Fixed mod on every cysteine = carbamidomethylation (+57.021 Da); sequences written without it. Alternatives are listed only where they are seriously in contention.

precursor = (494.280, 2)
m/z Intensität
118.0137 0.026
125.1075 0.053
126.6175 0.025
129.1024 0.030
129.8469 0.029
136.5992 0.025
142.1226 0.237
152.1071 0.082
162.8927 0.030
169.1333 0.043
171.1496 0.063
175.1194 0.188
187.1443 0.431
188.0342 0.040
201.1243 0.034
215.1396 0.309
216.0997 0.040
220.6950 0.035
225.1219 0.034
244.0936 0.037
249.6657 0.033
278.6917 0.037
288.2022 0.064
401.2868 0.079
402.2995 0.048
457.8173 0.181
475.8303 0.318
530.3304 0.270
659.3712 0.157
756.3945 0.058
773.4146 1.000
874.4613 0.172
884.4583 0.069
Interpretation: LTNQ[Deamidated]ELLR (confidence 98%)
Calculated mass: 986.5397 Da
Matched intensity: 66%
From protein: Transmembrane protein 214 (TMEM214, Q6NUQ4)
Residues: 445-452
Species: Homo sapiens
Peak annotations:
m/z 773.4146: y6
m/z 187.1443: a2
m/z 215.1396: b2
m/z 530.3304: y4
m/z 175.1194: y1
m/z 874.4613: y7
m/z 659.3712: y5
m/z 401.2868: y3
m/z 288.2022: y2
m/z 756.3945: y6-17
m/z 216.0997: TN internal
m/z 244.0936: NQ[Deamidated] internal

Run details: The sample derives from Homo sapiens. Protein digestion was performed with trypsin. Ions fragmented via HCD.